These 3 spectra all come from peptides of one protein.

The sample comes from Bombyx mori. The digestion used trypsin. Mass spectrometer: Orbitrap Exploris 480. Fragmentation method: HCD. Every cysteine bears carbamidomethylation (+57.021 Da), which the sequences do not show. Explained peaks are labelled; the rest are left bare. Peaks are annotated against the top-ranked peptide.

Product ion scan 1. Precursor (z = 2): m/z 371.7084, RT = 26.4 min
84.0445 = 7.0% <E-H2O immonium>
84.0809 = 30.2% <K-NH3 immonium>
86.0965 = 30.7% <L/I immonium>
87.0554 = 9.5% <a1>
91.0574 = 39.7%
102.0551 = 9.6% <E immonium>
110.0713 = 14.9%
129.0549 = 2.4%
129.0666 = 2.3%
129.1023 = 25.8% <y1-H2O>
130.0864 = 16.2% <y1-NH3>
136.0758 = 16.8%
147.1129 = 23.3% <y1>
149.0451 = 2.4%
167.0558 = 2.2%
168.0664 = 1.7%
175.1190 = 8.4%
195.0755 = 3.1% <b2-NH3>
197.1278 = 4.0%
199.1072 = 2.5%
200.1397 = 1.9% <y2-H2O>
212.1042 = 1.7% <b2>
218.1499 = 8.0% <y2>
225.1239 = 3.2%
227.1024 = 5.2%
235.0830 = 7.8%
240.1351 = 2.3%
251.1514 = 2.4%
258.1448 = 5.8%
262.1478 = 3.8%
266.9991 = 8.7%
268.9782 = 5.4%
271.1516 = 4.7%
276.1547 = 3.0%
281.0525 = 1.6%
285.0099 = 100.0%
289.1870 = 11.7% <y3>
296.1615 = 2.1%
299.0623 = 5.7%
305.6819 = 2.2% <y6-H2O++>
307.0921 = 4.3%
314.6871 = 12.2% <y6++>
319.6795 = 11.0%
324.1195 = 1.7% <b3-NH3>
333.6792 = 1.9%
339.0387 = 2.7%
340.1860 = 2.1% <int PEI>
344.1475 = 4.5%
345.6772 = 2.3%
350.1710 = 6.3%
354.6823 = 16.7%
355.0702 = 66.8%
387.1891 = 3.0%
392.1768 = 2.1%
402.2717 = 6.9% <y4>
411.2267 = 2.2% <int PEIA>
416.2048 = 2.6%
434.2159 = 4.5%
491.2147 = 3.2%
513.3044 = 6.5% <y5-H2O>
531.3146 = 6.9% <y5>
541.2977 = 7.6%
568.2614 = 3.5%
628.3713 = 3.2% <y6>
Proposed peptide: NPEIAAK (0.99)

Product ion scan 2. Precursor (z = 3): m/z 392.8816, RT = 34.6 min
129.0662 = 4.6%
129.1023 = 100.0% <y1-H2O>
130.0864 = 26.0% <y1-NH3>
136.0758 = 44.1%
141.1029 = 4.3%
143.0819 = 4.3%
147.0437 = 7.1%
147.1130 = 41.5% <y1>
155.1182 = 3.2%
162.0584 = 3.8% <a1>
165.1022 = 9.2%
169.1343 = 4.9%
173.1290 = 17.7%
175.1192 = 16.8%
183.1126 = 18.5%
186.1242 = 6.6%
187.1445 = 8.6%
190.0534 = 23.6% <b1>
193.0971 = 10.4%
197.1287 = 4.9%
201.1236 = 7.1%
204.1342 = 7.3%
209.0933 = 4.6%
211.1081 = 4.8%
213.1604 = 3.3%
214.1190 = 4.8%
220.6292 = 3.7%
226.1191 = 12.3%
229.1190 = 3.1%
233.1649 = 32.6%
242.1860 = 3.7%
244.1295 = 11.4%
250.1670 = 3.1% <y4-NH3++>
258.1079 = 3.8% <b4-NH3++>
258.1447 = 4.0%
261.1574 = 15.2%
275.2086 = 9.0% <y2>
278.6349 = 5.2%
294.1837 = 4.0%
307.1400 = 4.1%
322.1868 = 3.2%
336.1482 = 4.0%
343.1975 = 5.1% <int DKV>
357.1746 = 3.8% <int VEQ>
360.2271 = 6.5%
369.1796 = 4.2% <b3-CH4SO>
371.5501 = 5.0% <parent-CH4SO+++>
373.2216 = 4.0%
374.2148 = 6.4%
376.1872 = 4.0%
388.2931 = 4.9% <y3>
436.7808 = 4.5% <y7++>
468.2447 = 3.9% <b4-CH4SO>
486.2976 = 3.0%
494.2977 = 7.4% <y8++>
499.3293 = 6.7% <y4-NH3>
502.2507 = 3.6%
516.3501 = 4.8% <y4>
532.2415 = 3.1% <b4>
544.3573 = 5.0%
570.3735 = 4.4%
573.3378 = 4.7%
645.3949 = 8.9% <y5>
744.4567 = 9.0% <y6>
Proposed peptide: (ac)-M(ox)DKVEQLKK (0.99)

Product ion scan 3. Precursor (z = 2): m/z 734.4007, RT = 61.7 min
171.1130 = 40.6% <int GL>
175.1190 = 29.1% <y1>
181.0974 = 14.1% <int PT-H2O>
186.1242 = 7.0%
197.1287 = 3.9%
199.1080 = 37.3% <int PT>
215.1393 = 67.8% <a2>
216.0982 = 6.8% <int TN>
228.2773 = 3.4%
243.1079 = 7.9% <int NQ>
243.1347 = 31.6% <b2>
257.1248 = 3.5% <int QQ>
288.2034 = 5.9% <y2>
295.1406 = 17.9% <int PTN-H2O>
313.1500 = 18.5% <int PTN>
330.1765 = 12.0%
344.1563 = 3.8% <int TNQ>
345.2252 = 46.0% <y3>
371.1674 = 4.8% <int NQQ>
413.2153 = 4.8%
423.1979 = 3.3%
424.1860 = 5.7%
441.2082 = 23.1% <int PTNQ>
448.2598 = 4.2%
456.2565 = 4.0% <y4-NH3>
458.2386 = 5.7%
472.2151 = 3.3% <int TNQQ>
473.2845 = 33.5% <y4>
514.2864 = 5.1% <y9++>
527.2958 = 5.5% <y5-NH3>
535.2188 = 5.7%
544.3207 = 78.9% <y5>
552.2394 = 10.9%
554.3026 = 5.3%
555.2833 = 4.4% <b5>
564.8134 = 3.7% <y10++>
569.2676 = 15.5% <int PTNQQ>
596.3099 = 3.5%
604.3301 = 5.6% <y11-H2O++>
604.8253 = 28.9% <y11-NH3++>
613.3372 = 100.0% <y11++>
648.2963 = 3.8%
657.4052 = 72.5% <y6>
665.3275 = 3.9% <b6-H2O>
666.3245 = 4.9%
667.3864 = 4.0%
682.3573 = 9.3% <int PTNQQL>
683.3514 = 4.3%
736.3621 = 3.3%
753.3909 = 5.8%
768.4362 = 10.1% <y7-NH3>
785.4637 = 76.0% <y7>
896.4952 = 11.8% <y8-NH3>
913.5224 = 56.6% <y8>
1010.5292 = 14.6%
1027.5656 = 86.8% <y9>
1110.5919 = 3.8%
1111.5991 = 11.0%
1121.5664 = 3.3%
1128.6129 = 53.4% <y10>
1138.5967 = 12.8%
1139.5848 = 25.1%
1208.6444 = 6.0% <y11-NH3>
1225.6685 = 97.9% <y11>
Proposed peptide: LEPTNQQLAQGLR (0.99)

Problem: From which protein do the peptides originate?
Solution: Stress-induced-phosphoprotein 1 (HOP, Q5CCL7).

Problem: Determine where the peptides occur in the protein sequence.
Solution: MDKVEQLKK (1-9), LEPTNQQLAQGLR (101-113), NPEIAAK (522-528).

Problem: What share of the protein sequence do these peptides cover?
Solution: 29 out of 541 residues (5%).